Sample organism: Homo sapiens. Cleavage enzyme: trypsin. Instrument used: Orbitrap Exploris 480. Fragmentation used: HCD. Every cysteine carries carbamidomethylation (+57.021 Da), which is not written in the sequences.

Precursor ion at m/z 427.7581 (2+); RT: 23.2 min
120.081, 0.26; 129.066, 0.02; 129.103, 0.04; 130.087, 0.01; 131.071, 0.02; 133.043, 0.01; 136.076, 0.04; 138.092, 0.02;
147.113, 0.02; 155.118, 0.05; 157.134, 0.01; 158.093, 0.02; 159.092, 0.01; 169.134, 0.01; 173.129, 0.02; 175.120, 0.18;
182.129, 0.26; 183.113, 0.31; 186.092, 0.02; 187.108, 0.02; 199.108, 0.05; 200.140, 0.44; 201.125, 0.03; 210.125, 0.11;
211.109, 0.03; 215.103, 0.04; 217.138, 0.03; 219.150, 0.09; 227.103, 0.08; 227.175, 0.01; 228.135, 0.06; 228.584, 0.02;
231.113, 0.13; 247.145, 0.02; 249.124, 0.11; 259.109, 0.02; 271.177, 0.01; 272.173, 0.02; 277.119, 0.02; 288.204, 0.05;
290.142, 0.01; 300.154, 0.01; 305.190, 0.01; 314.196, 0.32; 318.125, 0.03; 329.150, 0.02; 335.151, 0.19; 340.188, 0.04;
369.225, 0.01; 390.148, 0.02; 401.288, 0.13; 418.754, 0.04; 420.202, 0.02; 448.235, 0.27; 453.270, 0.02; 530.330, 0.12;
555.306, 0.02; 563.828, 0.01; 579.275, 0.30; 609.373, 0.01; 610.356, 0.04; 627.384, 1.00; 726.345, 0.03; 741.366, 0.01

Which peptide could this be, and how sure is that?
QVPEILR
Probability: 0.99

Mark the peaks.
175.12 = y1+, 288.20 = y2+, 401.29 = y3+, 530.33 = y4+, 627.38 = y5+, 314.20 = y5++, 228.14 = b2+, 158.09 = y1-NH3+, 271.18 = y2-NH3+, 609.37 = y5-H2O+, 610.36 = y5-NH3+, 305.19 = y5-H2O++, 210.13 = b2-H2O+, 211.11 = b2-NH3+, 200.14 = a2+, 418.75 = parent-H2O++, 199.11 = int(PE-CO), 227.10 = int(PE), 227.18 = int(IL), 340.19 = int(PEI), 453.27 = int(PEIL)

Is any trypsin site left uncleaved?
No missed sites.

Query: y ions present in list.
y1, y2, y3, y4 and y5.